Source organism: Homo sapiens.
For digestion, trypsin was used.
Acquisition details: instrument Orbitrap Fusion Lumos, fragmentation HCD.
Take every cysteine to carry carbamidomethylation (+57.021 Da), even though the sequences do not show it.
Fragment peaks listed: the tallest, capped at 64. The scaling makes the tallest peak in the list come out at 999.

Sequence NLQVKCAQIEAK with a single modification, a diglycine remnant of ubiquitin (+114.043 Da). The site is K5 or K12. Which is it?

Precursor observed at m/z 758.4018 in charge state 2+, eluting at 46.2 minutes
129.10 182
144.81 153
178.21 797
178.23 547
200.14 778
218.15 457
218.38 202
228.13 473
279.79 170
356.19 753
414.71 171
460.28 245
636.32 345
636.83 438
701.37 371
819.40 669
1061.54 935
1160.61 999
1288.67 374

Modification at K5 explains y2 at 218.15, y4 at 460.28 and y7 at 819.40; modification at K12 does not. The modification lies on K5, hence NLQVK[+114.0429]CAQIEAK.

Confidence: 0.99
Ion assignments: y9 1160.61 | y8 1061.54 | a2 200.14 | b3 356.19 | y7 819.40 | b2 228.13 | y2 218.15 | y10-NH3++ M+1 636.83 | y10 1288.67 | y11++ 701.37 | y10-NH3++ 636.32 | y4 460.28 | y1-H2O 129.10